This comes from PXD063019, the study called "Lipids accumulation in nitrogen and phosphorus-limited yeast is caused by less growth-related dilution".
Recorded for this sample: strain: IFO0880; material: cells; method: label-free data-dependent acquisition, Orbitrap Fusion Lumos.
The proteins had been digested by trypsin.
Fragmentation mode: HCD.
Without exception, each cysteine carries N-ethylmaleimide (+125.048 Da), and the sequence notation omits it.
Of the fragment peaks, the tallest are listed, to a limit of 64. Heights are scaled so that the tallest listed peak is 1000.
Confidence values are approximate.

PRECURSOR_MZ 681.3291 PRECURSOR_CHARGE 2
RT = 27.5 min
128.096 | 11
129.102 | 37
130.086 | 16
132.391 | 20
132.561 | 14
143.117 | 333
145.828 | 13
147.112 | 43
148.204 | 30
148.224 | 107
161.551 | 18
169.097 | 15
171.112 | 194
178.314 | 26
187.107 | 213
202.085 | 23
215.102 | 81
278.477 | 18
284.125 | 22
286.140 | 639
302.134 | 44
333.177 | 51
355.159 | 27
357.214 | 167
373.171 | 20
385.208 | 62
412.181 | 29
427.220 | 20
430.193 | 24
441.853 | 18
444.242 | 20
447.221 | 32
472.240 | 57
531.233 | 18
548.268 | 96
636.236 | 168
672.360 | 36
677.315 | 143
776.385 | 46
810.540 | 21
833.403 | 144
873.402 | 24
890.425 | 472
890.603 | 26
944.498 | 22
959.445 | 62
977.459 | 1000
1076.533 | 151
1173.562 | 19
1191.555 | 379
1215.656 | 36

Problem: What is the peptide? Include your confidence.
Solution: {"AVDVSGGVETNGEK": "99%"}

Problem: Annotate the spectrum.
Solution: [(129.102, "y1-H2O"), (130.086, "y1-NH3"), (143.117, "a2"), (147.112, "y1"), (169.097, "internal VS-H2O"), (171.112, "b2"), (187.107, "internal VS"), (202.085, "internal SGG"), (215.102, "internal VD"), (284.125, "internal DVS-H2O"), (286.140, "b3"), (302.134, "internal DVS"), (333.177, "y3"), (357.214, "a4"), (385.208, "b4"), (430.193, "y4-NH3"), (447.221, "y4"), (472.240, "b5"), (531.233, "y5-NH3"), (548.268, "y5"), (677.315, "y6"), (776.385, "y7"), (833.403, "y8"), (873.402, "y9-NH3"), (890.425, "y9"), (959.445, "y10-H2O"), (977.459, "y10"), (1076.533, "y11"), (1191.555, "y12")]

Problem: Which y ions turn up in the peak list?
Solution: y1, y3, y4, y5, y6, y7, y8, y9, y10, y11 and y12.

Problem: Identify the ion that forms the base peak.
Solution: Peak at m/z 977.459, assigned y10: the last 10 residues (SGGVETNGEK), charge 1+.